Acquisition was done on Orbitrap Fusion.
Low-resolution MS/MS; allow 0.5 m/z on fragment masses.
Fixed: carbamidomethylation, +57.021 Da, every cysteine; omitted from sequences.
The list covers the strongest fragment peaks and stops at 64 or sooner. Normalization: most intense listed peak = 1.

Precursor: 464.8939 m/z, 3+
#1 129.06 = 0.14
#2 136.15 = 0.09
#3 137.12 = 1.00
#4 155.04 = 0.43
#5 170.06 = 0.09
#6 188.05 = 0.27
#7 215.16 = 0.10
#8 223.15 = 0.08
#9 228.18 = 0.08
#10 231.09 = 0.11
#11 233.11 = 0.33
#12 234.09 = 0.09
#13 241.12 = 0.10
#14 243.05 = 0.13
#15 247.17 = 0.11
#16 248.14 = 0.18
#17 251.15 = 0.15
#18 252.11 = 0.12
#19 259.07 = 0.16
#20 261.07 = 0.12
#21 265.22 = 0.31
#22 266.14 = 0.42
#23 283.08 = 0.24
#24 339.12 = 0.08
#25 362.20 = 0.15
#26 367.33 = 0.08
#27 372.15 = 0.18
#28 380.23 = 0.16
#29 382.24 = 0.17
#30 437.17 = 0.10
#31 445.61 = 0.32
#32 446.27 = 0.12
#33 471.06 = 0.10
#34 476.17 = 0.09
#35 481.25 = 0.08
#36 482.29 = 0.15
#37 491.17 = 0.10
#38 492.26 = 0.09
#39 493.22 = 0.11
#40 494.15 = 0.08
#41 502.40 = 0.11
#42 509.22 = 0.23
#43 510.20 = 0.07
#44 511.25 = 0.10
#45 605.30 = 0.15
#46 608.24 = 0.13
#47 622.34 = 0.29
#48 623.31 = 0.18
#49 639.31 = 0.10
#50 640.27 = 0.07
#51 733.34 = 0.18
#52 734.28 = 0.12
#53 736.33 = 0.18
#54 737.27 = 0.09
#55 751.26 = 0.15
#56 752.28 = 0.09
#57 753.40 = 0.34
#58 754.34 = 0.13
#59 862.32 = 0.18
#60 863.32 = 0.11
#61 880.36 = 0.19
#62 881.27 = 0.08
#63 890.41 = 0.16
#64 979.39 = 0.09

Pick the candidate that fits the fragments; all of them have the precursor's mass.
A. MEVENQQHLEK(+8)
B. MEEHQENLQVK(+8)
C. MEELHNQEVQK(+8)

Answer: C, MEELHNQEVQK(+8). Matching b and y ions: 2 for A, 5 for B and 11 for C.

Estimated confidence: confident, 98%
Peak identities: 155.04 -> y1+, 283.08 -> y2+, 382.24 -> y3+, 511.25 -> y4+, 639.31 -> y5+, 753.40 -> y6+, 890.41 -> y7+, 445.61 -> y7++, 502.40 -> y8++, 261.07 -> b2+, 640.27 -> b5+, 137.12 -> y1-H2O+, 265.22 -> y2-H2O+, 266.14 -> y2-NH3+, 243.05 -> b2-H2O+, 233.11 -> a2+, 362.20 -> a3+, 493.22 -> y4-H2O+ or y8-H2O++, 736.33 -> y6-NH3+ or b6-H2O+